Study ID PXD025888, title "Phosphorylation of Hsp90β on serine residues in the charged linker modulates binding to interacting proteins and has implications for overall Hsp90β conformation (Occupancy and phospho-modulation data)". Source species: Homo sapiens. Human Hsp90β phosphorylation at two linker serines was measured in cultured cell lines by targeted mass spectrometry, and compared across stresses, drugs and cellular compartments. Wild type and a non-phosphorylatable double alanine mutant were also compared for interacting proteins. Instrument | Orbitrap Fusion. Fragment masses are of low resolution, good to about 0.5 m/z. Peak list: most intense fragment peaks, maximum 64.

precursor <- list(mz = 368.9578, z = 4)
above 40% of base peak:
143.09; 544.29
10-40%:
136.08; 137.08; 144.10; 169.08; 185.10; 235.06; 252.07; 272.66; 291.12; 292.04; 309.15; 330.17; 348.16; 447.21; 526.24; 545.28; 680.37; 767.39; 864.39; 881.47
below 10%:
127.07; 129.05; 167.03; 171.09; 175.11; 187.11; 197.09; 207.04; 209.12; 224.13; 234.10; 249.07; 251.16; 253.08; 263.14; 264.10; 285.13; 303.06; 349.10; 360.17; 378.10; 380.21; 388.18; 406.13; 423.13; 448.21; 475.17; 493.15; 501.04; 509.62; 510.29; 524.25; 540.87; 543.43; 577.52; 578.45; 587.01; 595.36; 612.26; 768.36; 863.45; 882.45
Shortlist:
  IGIGNHNSK[+8.0142]PVYR[+10.0083] (confident, 99%)
Chemical formula: C52[13C]12H103N15[15N]6O18 | Calculated monoisotopic mass: 1471.8015 Da | Error: +0.4 ppm | Backbone bonds with an ion: 10 of 12 | Protein's organism: Homo sapiens | Observed mass: 1471.802 Da | Order taken from the database: I1-G2, G4-N5
Peak labels:
  143.09 a2
  544.29 y4
  185.10 y1
  881.47 y7
  767.39 y6
  447.21 y3
  348.16 y2
  545.28 y4 iso1
  330.17 y2-H2O
  526.24 y4-H2O
  136.08 imm. Y
  680.37 y5
  272.66 y4++
  509.62 y8++
  882.45 y7 iso1
  167.03 y1-H2O
  171.09 b2
  768.36 y6 iso1
  224.13 y3++
  595.36 y10++
  448.21 y3 iso1
  863.45 y7-H2O